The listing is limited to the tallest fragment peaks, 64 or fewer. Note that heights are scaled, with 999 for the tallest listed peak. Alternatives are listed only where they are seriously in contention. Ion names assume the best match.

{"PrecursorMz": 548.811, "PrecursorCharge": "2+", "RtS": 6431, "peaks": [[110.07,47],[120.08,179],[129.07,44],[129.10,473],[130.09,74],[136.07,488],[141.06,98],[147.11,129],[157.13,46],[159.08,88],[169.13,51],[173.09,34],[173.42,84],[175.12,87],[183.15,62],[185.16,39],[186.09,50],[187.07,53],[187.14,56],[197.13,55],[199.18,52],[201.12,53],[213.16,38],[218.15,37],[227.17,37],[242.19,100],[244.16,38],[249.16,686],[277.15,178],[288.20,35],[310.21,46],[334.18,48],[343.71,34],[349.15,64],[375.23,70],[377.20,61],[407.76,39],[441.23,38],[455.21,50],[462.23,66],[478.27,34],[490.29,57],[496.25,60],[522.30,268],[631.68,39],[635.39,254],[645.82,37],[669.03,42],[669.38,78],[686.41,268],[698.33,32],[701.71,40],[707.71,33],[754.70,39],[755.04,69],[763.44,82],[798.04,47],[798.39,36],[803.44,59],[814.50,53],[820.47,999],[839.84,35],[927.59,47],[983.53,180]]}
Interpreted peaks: 175.12 y1, 288.20 y2, 375.23 y3, 522.30 y4, 635.39 y5, 763.44 y6, 820.47 y7, 983.53 y8, 277.15 b2, 334.18 b3, 462.23 b4, 803.44 y7-NH3, 249.16 a2, 186.09 GQ internal, 201.12 SL internal, 349.15 YGQ internal, 120.08 Imm-F, 136.07 Imm-Y
Sequence: LYGQIFSLR [0.99]
Molecular formula: C52H81N13O13 | Calculated monoisotopic mass: 1095.6077 Da | Bonds covered: 8 of 8 | Measured neutral mass: 1095.607 Da | Order not fixed by the main ion series: none

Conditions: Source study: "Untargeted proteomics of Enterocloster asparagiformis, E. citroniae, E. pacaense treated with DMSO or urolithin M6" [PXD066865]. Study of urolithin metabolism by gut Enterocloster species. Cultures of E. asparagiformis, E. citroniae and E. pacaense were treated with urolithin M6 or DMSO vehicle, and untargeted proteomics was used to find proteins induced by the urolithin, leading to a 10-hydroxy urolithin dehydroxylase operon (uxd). The sample: material: cell lysate; treatment: vehicle (DMSO); time: 4 h. The peptides come from proteins digested with trypsin. Instrument for these spectra: Orbitrap Fusion.